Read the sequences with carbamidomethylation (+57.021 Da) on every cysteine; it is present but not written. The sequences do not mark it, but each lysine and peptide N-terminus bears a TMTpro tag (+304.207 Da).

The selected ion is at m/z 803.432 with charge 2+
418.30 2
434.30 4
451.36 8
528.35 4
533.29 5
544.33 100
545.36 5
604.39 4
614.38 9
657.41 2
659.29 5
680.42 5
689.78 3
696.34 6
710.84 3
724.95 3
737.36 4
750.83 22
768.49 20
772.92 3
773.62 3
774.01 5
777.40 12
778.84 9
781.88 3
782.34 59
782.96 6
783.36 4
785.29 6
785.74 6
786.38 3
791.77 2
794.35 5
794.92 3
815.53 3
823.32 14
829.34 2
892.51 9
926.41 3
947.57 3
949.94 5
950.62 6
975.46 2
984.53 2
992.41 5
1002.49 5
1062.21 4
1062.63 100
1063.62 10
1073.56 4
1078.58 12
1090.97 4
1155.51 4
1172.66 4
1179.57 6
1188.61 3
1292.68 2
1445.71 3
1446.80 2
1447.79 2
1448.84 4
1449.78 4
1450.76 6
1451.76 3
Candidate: EVFGPLDPGGTGR
Confidence in the match: firm, 99%
Molecular formula: C65[13C]7H113N17[15N]2O22 | Cleavages seen: 6 of 12 | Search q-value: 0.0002 | Species: Streptomyces formicae | Measured neutral mass: 1604.849 Da
Peak annotations:
418.30 2 none
434.30 4 b1
451.36 8 none
528.35 4 none
533.29 5 b2
544.33 100 y6
545.36 5 y6 isotope
604.39 4 none
614.38 9 none
657.41 2 none
659.29 5 y7
680.42 5 b3
689.78 3 none
696.34 6 none
710.84 3 none
724.95 3 none
737.36 4 b4
750.83 22 none
768.49 20 none
772.92 3 none
773.62 3 none
774.01 5 none
777.40 12 none
778.84 9 none
781.88 3 none
782.34 59 none
782.96 6 none
783.36 4 none
785.29 6 none
785.74 6 none
786.38 3 none
791.77 2 none
794.35 5 none
794.92 3 none
815.53 3 none
823.32 14 none
829.34 2 none
892.51 9 none
926.41 3 y10
947.57 3 b6
949.94 5 none
950.62 6 none
975.46 2 none
984.53 2 none
992.41 5 none
1002.49 5 none
1062.21 4 none
1062.63 100 b7
1063.62 10 b7 isotope
1073.56 4 y11
1078.58 12 none
1090.97 4 none
1155.51 4 y12-NH3
1172.66 4 y12
1179.57 6 none
1188.61 3 none
1292.68 2 none
1445.71 3 none
1446.80 2 none
1447.79 2 none
1448.84 4 none
1449.78 4 none
1450.76 6 none
1451.76 3 none

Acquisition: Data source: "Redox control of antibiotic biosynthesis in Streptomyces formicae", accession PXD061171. Material from Streptomyces formicae was analysed. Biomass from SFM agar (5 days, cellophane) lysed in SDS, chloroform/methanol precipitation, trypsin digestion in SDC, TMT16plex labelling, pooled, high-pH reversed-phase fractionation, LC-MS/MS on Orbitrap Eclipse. Digestion was done with trypsin. Instrument: Orbitrap Eclipse (fragmentation by CID). The fragment scans are low resolution (about ±0.5 m/z).